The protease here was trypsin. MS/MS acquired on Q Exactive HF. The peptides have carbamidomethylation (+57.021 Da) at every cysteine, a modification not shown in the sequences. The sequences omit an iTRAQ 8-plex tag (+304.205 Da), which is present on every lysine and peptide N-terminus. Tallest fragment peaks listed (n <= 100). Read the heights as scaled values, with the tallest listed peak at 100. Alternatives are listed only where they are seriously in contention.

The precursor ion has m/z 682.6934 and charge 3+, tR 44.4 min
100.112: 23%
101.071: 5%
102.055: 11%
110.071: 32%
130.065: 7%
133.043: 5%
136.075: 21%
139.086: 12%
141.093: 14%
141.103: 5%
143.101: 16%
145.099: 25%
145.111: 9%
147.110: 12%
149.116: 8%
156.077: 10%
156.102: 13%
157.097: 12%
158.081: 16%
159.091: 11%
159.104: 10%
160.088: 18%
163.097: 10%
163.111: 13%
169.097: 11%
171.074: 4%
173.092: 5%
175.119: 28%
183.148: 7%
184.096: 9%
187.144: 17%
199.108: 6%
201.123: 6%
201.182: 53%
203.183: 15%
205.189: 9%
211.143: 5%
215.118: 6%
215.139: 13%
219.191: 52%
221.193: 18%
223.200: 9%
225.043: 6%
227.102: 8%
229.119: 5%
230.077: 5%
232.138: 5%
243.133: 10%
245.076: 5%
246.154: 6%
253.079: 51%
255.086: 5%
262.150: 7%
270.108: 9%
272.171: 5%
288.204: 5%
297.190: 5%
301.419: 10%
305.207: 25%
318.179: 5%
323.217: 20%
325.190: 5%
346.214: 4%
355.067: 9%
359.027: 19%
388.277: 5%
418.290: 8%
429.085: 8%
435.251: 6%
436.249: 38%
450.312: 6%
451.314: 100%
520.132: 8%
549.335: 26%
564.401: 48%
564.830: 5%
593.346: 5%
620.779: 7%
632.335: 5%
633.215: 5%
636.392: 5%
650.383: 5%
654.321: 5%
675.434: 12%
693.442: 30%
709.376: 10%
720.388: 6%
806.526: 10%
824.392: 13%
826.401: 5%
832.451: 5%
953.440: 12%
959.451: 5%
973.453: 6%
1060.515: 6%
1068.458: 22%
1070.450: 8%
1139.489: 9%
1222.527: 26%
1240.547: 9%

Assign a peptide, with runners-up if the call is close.
1. MLCDEDATLELK - 0.99

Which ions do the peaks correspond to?
y1 451.314
y2 564.401
y3 693.442
y4 806.526
b1 436.249
b2 549.335
b4 824.392
b5 953.440
b6 1068.458
b7 1139.489
b8 1240.547
y3-H2O 675.434
b8-H2O 1222.527
int(CDED) 520.132
E immonium 102.055
C(cam) immonium 133.043